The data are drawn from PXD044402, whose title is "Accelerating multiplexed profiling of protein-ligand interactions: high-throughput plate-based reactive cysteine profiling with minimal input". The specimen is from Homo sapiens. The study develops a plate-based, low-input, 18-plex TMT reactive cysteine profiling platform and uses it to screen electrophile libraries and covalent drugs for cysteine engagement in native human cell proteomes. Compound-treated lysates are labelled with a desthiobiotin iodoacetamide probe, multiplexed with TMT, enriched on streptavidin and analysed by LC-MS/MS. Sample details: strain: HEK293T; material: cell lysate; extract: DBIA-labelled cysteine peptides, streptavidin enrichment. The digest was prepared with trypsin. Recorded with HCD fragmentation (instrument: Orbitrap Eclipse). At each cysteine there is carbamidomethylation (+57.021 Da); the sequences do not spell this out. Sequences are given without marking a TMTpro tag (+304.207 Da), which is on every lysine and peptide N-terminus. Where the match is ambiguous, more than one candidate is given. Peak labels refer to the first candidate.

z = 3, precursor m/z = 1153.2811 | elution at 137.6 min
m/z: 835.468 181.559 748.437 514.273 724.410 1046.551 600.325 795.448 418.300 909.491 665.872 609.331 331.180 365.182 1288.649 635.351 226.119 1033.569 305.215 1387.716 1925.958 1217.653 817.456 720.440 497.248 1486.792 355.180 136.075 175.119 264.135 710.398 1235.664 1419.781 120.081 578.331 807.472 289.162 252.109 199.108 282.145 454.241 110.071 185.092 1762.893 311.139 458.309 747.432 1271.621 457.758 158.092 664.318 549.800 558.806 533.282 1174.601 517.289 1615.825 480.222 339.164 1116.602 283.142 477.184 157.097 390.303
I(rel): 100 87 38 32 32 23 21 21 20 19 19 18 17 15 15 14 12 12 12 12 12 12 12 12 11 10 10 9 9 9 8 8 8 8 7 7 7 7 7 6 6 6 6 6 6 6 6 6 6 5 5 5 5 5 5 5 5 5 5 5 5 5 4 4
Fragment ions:
| m/z | ion |
|---|---|
| 110.071 | imm. H |
| 120.081 | imm. F |
| 136.075 | imm. Y |
| 157.097 | SP-CO internal |
| 158.092 | y1-NH3 |
| 175.119 | y1 |
| 185.092 | SP internal |
| 199.108 | PT internal |
| 226.119 | PQ internal |
| 252.109 | HN internal |
| 283.142 | NAP internal |
| 289.162 | y3 |
| 305.215 | tag ion |
| 311.139 | YF internal |
| 390.303 | a1 |
| 418.300 | b1 |
| 497.248 | y5-NH3 |
| 514.273 | y5 |
| 578.331 | b2 |
| 635.351 | b3 |
| 720.440 | a4 |
| 724.410 | y7 |
| 748.437 | b4 |
| 795.448 | y8 |
| 807.472 | a5 |
| 817.456 | b5-H2O |
| 835.468 | b5 |
| 909.491 | y9 |
| 1033.569 | b7 |
| 1046.551 | y10 |
| 1116.602 | b8-H2O |
| 1174.601 | y11 |
| 1217.653 | b9-H2O |
| 1235.664 | b9 |
| 1271.621 | y12-NH3 |
| 1288.649 | y12 |
| 1387.716 | y13 |
| 1419.781 | b11 |
| 1486.792 | y14 |
| 1615.825 | y15 |
| 1762.893 | y16 |
| 1925.958 | y17 |
Leading candidate: ICGLSPTTTLAIYFEVVNQHNAPIPQGGR
ID confidence: very high
Modified residues: only the fixed ones
Calculated monoisotopic mass: 3456.8148 Da
Mass error: +1.9 ppm
Bond coverage: 22 of 28
Neutral mass: 3456.821 Da